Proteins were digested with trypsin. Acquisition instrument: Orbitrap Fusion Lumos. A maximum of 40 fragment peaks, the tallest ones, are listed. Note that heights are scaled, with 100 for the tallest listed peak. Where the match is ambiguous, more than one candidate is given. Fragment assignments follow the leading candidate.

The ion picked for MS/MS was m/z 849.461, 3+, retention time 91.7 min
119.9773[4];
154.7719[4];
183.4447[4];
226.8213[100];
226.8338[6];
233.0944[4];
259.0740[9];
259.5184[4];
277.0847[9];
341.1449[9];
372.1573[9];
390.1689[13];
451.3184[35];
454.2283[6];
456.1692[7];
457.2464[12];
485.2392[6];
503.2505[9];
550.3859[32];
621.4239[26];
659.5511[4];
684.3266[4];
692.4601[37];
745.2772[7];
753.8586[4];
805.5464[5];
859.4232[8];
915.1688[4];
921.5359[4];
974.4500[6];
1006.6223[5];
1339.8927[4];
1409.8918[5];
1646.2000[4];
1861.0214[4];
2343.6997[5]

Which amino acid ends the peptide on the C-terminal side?
K, lysine.

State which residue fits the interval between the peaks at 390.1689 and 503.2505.
That is a gap of 113.0816, so it matches leucine or isoleucine (L/I) (residue mass 113.0841).

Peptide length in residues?
Residues: 21.

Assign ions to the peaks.
y1 +K[+304.2071] = 451.3184 | y2 +V = 550.3859 | y3 +A = 621.4239 | y4 +A = 692.4601 | y5 +L = 805.5464 | y7 +NS = 1006.6223 | b2 +EM[+15.9949] = 277.0847 | b3 +L = 390.1689 | b4 +I = 503.2505 | b8 = 859.4232 | b9 +D = 974.4500 | b2-H2O = 259.0740 | b3-H2O = 372.1573 | b4-H2O = 485.2392 | int(PNE) = 341.1449 | int(PNEL) = 454.2283 | int(DPNE) = 456.1692

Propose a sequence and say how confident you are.
EM[+15.9949]LIADGIDPNELLNSLAAVK[+304.2071] [99%]

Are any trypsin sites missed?
Missed cleavages: none.

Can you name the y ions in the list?
y1, y2, y3, y4, y5 and y7.

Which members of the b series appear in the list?
b2, b3, b4, b8 and b9.